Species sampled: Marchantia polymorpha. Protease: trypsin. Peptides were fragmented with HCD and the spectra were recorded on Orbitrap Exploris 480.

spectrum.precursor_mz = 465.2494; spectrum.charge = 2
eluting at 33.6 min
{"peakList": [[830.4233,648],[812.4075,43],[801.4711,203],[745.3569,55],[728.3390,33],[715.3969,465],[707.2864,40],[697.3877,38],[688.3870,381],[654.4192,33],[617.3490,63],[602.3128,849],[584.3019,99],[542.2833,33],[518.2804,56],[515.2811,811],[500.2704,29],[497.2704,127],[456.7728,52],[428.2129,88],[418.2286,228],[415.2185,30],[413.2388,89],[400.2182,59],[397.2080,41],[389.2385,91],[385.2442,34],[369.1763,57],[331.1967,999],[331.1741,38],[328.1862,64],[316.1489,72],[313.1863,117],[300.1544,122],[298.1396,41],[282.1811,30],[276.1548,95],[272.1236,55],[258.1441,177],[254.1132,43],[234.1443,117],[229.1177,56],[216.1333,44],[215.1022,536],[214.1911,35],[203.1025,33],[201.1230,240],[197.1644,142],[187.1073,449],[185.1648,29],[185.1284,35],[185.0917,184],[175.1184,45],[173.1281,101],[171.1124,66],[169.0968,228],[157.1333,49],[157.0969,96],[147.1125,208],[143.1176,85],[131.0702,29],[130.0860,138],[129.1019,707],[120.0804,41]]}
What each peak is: 147.1125: y(1) +K | 234.1443: y(2) +S | 331.1967: y(3) +P | 418.2286: y(4) +S | 515.2811: y(5) +P | 258.1441: y(5)²⁺ | 602.3128: y(6) +S | 715.3969: y(7) +I | 830.4233: y(8) +D | 215.1022: b(2) +VD | 328.1862: b(3) +I | 415.2185: b(4) +S | 129.1019: y(1)-H2O | 130.0860: y(1)-NH3 | 216.1333: y(2)-H2O | 313.1863: y(3)-H2O | 400.2182: y(4)-H2O | 497.2704: y(5)-H2O | 584.3019: y(6)-H2O | 697.3877: y(7)-H2O | 812.4075: y(8)-H2O | 397.2080: b(4)-H2O | 187.1073: a(2) | 157.0969: int(SP-CO) | 173.1281: int(IS-CO) | 185.0917: int(SP) | 201.1230: int(IS) | 229.1177: int(DI) | 254.1132: int(SPS-H2O) | 272.1236: int(SPS) | 298.1396: int(DIS-H2O) | 316.1489: int(DIS) | 369.1763: int(SPSP)
Top hit: VDISPSPSK [confident]
Mods: none; Explained intensity: 77%; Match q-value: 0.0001; Residues whose order the peaks leave open: none